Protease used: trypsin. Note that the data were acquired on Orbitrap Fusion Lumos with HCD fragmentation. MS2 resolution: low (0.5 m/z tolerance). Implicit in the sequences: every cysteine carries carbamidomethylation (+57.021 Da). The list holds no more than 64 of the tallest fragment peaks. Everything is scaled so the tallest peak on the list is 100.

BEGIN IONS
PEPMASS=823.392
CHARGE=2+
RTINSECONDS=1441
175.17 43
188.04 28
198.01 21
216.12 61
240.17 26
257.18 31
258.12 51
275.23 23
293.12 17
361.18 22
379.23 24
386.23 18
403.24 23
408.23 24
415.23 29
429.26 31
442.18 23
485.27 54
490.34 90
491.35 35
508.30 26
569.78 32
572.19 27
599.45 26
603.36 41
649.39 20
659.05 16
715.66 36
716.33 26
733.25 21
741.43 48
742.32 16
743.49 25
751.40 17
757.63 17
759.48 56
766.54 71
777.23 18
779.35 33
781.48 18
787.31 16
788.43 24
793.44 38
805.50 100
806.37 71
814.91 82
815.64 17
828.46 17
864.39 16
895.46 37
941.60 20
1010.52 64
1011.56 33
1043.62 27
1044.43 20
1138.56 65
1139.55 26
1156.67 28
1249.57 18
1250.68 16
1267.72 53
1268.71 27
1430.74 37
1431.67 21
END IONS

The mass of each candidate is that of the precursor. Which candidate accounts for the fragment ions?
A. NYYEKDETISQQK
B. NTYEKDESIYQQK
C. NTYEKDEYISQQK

Choice C (NTYEKDEYISQQK).

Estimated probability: 0.99
Ion assignments: {"y2 +QK": 275.23, "y3 +Q": 403.24, "y4 +S": 490.34, "y5 +I": 603.36, "y7 +EY": 895.46, "y8 +D": 1010.52, "y9 +K": 1138.56, "y9++": 569.78, "y10 +E": 1267.72, "y11 +Y": 1430.74, "y11++": 716.33, "b2 +NT": 216.12, "b3 +Y": 379.23, "b4 +E": 508.30, "b6 +KD": 751.40, "b9 +EYI": 1156.67, "y2-H2O": 257.18, "y3-NH3": 386.23, "y10-H2O": 1249.57, "b3-H2O": 361.18, "b6-H2O": 733.25, "a2": 188.04, "y6 or y12++": 766.54, "y4 isotope": 491.35, "y8 isotope": 1011.56, "y10-H2O isotope": 1250.68, "y10 isotope": 1268.71, "y11 isotope": 1431.67}